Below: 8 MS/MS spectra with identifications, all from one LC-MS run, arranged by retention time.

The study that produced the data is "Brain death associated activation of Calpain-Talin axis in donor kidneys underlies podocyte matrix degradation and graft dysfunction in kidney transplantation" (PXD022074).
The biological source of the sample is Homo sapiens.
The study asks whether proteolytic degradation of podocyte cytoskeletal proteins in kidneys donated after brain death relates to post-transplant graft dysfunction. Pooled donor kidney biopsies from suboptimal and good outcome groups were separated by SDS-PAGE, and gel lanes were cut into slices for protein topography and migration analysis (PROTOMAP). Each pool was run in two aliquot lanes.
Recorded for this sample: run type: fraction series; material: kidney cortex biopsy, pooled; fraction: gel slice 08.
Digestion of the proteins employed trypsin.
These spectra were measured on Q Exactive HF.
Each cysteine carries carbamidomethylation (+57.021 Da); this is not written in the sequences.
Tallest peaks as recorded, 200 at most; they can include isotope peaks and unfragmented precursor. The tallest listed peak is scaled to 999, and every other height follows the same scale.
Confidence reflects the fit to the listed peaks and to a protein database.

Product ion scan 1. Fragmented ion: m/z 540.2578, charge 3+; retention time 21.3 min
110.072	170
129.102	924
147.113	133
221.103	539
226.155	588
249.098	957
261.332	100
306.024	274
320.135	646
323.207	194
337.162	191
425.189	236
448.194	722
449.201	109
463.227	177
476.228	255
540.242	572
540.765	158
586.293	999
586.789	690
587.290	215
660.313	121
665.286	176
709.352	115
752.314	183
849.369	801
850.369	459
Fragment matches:
ion	m/z
y5	463.227
y7 +SD	665.286
y8 +S	752.314
y9 +P	849.369
y9++	425.189
y12++ +PPK	586.293
b2 +(-17.03)-QH	249.098
b3 +A	320.135
b4 +Q	448.194
a2	221.103
int(PK)	226.155
int(PPK)	323.207
int(HAQ)	337.162
imm. H	110.072
b4 isotope	449.201
y12++ isotope	586.789
y12++ 2nd isotope	587.290
y9 isotope	850.369
Putative IDs:
  (-17.03)-QHAQPPKPSSDSSGGR (confidence 90%)
Backbone bonds with an ion: 7 of 15
Organism: Homo sapiens
Observed mass: 1617.752 Da

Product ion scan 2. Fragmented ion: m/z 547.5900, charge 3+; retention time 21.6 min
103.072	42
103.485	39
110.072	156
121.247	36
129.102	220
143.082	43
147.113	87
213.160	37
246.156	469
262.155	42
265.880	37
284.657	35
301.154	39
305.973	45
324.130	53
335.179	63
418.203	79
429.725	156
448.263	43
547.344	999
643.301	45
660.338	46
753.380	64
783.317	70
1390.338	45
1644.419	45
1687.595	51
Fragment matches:
ion	m/z
y2 +AR	246.156
y4 +GD	418.203
y6 +NK	660.338
y8++ +PT	429.725
b3 +ADH	324.130
b8	783.317
imm. H	110.072
Putative IDs:
  ADHSGSLDPTNKGDAR (confidence 90%)
Backbone bonds with an ion: 5 of 15
Organism: Homo sapiens
Observed mass: 1639.748 Da

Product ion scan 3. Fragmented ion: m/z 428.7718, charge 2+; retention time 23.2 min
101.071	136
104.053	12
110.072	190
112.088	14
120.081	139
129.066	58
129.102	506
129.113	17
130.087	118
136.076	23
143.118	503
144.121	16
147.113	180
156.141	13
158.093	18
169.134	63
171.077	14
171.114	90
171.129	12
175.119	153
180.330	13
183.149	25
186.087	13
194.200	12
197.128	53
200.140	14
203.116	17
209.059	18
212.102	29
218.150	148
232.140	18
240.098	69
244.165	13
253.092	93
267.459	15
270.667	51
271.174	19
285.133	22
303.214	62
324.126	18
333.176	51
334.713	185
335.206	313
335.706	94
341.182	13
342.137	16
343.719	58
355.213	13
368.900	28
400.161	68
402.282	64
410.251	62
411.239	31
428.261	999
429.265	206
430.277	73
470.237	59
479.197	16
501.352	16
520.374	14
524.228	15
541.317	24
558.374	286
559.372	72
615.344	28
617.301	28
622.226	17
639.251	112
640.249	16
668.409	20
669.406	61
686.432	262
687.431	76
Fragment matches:
ion	m/z
y1 +K	147.113
y2 +R	303.214
y3 +V	402.282
y4 +V	501.352
y5 +G	558.374
y6 +Q	686.432
y6++	343.719
b2 +GI	171.114
y1-H2O	129.102
y1-NH3	130.087
y6-NH3	669.406
y6-NH3++	335.206
a2	143.118
a3	271.174
int(QG-CO)	158.093
int(QG)	186.087
imm. Q	101.071
imm. R-NH3	112.088
imm. R	129.113
a2 isotope	144.121
y6-NH3++ isotope	335.706
y5 isotope	559.372
y6 isotope	687.431
Putative IDs:
  GIQGVVRK (confidence 90%)
  GLQGVVRK (confidence 10%)
The sequence fits with Ile and with Leu.
Backbone bonds with an ion: 6 of 7
Observed mass: 855.529 Da

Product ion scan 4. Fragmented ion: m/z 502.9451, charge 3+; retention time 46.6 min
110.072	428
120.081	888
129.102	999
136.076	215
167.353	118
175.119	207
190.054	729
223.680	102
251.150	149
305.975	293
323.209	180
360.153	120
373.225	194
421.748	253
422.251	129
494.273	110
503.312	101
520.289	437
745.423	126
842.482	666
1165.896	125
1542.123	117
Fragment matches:
ion	m/z
y1 +R	175.119
y4 +PTF	520.289
y6++ +PK	373.225
y7 +P	842.482
y7++	421.748
b1 +(+42.01)-M(+15.99)	190.054
b8++	494.273
int(KPP)	323.209
imm. F	120.081
y7++ isotope	422.251
Putative IDs:
  (+42.01)-M(+15.99)FSLKPPKPTFR (confidence 90%)
Backbone bonds with an ion: 5 of 11
Organism: Homo sapiens
Observed mass: 1505.813 Da

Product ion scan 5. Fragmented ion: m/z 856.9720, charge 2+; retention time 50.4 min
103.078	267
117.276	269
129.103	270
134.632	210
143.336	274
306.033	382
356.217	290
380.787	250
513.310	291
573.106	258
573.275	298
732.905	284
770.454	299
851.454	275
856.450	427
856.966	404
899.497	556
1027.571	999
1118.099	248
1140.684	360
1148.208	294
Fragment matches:
ion	m/z
y5	513.310
y8 +TGV	770.454
y9 +E	899.497
y10 +K	1027.571
y11 +I	1140.684
b5	573.275
b14-NH3++	732.905
int(LEL)	356.217
Putative IDs:
  GCLELIKETGVPIAGR (confidence 90%)
Backbone bonds with an ion: 5 of 15
Organism: Homo sapiens
Observed mass: 1711.929 Da

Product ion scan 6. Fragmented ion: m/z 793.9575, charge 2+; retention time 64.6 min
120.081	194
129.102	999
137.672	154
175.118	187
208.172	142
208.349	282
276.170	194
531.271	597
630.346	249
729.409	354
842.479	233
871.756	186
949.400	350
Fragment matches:
ion	m/z
y1 +R	175.118
y4 +PMQ	531.271
y5 +V	630.346
y6 +V	729.409
y7 +L	842.479
b2 +FK	276.170
imm. F	120.081
Putative IDs:
  FKLQDLLVVPMQR (confidence 98%)
Backbone bonds with an ion: 6 of 12
Organism: Homo sapiens
Observed mass: 1585.900 Da

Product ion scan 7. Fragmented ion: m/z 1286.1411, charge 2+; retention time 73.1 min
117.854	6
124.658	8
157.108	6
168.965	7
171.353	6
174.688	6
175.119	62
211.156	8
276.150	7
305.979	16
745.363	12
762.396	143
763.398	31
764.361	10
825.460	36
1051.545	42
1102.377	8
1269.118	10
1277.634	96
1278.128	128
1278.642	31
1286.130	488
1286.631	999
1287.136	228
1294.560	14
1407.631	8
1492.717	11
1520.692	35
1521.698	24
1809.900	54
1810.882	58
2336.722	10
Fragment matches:
ion	m/z
y1 +R	175.119
y6	825.460
y8 +PE	1051.545
y14	1809.900
b6	762.396
b10	1294.560
b11 +L	1407.631
b12 +I	1520.692
y1-H2O	157.108
b6-NH3	745.363
a12	1492.717
prec-NH3++	1277.634
int(PEYLNF)	764.361
b6 isotope	763.398
prec-NH3++ isotope	1278.128
b12 isotope	1521.698
Putative IDs:
  RVFIMDNCEELIPEYLNFIR (confidence 90%)
Backbone bonds with an ion: 6 of 19
Organism: Homo sapiens
Observed mass: 2570.268 Da

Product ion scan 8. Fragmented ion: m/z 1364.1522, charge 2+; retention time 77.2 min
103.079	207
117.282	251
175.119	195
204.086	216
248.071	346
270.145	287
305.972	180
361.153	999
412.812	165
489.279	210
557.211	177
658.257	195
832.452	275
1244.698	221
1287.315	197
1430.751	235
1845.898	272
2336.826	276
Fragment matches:
ion	m/z
y1 +R	175.119
y5	489.279
y8 +ETI	832.452
y12	1244.698
y14 +DA	1430.751
y18	1845.898
b2 +SC	248.071
b3 +L	361.153
Putative IDs:
  SCLYVGMASDNVDAAELVETIAATAR (confidence 90%)
Backbone bonds with an ion: 8 of 25
Organism: Homo sapiens
Observed mass: 2726.290 Da